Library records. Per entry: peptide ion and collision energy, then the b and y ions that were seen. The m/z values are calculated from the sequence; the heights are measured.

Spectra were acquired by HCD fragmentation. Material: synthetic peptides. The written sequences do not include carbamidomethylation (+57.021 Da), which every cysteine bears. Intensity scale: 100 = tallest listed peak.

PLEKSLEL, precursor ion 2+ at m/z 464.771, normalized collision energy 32
718.398:100 <y6>
132.102:93 <y1>
831.482:72 <y7>
211.144:58 <b2>
340.187:43 <b3>
797.440:42 <b7>
589.356:33 <y5>
399.224:27 <b7(2+)>
555.314:27 <b5>
468.282:23 <b4>
261.145:16 <y2>
334.703:12 <b6(2+)>
461.261:6 <y4>

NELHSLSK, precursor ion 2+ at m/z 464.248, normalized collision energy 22
684.404:100 <y6>
244.093:70 <b2>
571.320:65 <y5>
434.261:26 <y4>
407.227:23 <y7(2+)>
357.177:20 <b3>
781.384:18 <b7>
494.236:14 <b4>
234.145:13 <y2>
342.706:13 <y6(2+)>
147.113:12 <y1>
694.352:8 <b6>
813.446:7 <y7>
347.229:5 <y3>
581.268:5 <b5>

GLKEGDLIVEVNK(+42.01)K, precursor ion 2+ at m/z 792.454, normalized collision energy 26
707.401:100 <y12(2+)>
758.441:77 <y6>
1285.700:72 <y11>
1156.657:71 <y10>
871.525:48 <y7>
659.372:46 <y5>
428.250:35 <b4>
431.261:34 <y3>
984.609:34 <y8>
530.330:33 <y4>
826.467:30 <b8>
600.299:26 <b6>
925.535:26 <b9>
713.383:22 <b7>
317.218:21 <y2>
1099.636:21 <y9>
485.272:15 <b5>
299.208:14 <b3>
1153.646:14 <b11>
147.113:9 <y1>
1054.578:9 <b10>
1267.689:9 <b12>
1437.795:8 <b13>
719.401:6 <b13(2+)>

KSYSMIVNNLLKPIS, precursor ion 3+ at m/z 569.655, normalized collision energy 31
316.187:100 <y3>
710.354:93 <b6>
557.366:80 <y5>
597.270:56 <b5>
106.050:55 <y1>
444.282:47 <y4>
809.423:34 <b7>
1037.508:30 <b9>
519.258:23 <b9(2+)>
923.466:19 <b8>
898.536:17 <y8>
219.134:13 <y2>
670.450:11 <y6>
784.493:11 <y7>
575.800:9 <b10(2+)>
1263.677:9 <b11>
466.230:8 <b4>
379.198:6 <b3>
744.916:6 <b13(2+)>
1150.593:6 <b10>
405.215:5 <b7(2+)>
801.458:5 <b14(2+)>
462.236:4 <b8(2+)>
216.134:3 <b2>

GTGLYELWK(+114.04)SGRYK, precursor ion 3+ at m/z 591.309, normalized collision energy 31
807.425:100 <y12(2+)>
722.373:97 <y10(2+)>
640.841:39 <y9(2+)>
576.320:32 <y8(2+)>
610.331:28 <y5>
778.915:22 <y11(2+)>
852.469:21 <y6>
519.778:18 <y7(2+)>
1038.548:18 <y7>
159.076:16 <b2>
523.299:8 <y4>
1151.632:7 <y8>
426.738:6 <y6(2+)>
216.098:4 <b3>
310.176:4 <y2>
147.113:3 <y1>
329.182:3 <b4>
1280.675:3 <y9>

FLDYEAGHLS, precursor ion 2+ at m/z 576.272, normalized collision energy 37
110.071:100 <Imm-H>
356.193:70 <y3>
261.160:63 <b2>
376.187:50 <b3>
484.251:43 <y5>
413.214:40 <y4>
891.384:30 <y8>
776.357:17 <y7>
613.294:16 <y6>
219.134:7 <y2>
1004.468:6 <y9>
106.050:2 <y1>